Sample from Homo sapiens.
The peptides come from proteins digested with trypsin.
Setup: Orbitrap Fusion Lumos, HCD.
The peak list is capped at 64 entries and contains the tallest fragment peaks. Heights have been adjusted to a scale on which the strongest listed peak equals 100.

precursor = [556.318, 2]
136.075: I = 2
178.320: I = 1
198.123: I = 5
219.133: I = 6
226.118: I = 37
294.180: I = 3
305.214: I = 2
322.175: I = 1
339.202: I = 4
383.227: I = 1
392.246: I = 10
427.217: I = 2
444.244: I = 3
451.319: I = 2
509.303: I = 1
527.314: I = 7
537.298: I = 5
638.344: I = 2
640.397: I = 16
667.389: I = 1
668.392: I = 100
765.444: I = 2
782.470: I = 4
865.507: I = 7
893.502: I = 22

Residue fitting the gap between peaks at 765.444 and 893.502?
They sit 128.058 apart, and that matches glutamine (Q) (residue mass 128.059).

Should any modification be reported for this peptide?
Yes, modified as follows: a TMTpro tag on the N-terminus.

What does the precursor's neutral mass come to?
Evaluating 2 × (m/z − 1.00728) gives 1110.621 Da.

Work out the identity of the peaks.
136.075 (immonium Y) | 198.123 (int(PQ-CO)) | 219.133 (y2) | 226.118 (int(PQ)) | 305.214 (intact tag) | 339.202 (int(LPQ)) | 392.246 (b1) | 427.217 (y4-NH3) | 444.244 (y4) | 527.314 (a2) | 537.298 (b2-H2O) | 640.397 (a3) | 668.392 (b3) | 765.444 (b4) | 865.507 (a5) | 893.502 (b5)

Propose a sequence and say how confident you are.
1. [TMTpro]-SYLPQIS, probability 0.90